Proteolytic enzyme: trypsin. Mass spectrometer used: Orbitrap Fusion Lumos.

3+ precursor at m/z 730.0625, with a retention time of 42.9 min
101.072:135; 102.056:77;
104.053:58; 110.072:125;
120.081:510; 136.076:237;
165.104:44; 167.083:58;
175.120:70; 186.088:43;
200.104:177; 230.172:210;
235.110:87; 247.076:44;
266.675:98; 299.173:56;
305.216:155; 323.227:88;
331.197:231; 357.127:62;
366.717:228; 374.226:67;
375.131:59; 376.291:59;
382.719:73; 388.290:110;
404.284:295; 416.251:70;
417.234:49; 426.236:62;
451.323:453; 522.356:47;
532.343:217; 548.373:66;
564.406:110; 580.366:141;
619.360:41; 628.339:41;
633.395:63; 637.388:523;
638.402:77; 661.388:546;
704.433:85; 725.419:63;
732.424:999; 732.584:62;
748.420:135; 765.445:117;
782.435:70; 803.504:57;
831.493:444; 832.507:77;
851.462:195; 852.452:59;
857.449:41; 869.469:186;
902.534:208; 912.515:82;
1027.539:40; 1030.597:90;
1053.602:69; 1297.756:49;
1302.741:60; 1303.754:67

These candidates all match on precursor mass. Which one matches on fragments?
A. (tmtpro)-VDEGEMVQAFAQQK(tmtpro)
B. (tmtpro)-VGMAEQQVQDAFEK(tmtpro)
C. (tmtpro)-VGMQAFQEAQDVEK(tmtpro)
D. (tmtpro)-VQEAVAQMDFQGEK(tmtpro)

The peptide is (tmtpro)-VQEAVAQMDFQGEK(tmtpro) (D). Matched b and y fragment ions: 2 for A, 3 for B, 3 for C and 13 for D.

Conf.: almost certain, 99%
Ion assignments: 451.32 = y1; 580.37 = y2; 637.39 = y3; 765.45 = y4; 912.52 = y5; 1027.54 = y6; 404.28 = b1; 532.34 = b2; 661.39 = b3; 732.42 = b4; 831.49 = b5; 902.53 = b6; 1030.60 = b7; 748.42 = y4-NH3; 376.29 = a1; 633.40 = a3; 704.43 = a4; 803.50 = a5; 186.09 = internal QG; 200.10 = internal AQ; 247.08 = internal MD; 299.17 = internal VAQ; 101.07 = immonium Q; 102.06 = immonium E; 104.05 = immonium M; 120.08 = immonium F; 305.22 = intact tag